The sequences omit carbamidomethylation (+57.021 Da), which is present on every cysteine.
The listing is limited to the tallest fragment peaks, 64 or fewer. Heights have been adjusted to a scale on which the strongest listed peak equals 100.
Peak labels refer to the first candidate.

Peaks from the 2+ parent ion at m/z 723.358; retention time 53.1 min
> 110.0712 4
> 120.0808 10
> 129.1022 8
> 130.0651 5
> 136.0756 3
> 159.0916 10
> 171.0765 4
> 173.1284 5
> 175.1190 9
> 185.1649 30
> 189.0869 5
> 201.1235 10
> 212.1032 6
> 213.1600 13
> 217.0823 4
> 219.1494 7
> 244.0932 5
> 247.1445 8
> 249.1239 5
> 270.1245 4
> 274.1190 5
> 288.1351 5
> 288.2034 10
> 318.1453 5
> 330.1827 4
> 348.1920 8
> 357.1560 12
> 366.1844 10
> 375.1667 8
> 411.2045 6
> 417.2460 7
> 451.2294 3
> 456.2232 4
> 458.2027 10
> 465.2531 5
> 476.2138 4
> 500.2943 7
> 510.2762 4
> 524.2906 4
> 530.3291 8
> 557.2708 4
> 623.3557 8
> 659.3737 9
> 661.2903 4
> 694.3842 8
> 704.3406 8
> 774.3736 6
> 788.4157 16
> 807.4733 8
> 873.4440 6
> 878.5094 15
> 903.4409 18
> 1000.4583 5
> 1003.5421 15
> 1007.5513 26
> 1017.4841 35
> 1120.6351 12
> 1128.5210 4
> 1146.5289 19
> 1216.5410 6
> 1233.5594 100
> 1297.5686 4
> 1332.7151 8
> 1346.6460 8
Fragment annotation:
- y1, 175.1190
- y2, 288.2034
- y3, 417.2460
- y4, 530.3291
- y5, 659.3737
- y6, 788.4157
- y7, 903.4409
- y8, 1017.4841
- y9, 1146.5289
- y10, 1233.5594
- y11, 1346.6460
- b2, 213.1600
- y8-NH3, 1000.4583
- y9-H2O, 1128.5210
- y10-NH3, 1216.5410
- a2, 185.1649
- LS-CO internal, 173.1284
- SE-CO internal, 189.0869
- LS internal, 201.1235
- SE internal, 217.0823
- EN internal, 244.0932
Candidate peptides:
- VLSENDEEIEIR - very strong
PTMs: none
Elemental formula: C60H100N16O25
Share of listed intensity explained: 51%
Backbone bonds with an ion: 11 of 11
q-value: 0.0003
Order not fixed by the main ion series: none

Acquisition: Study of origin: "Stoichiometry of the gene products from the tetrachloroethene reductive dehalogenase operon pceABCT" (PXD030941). The protease used was trypsin. Mass spectrometer: Orbitrap Exploris 480.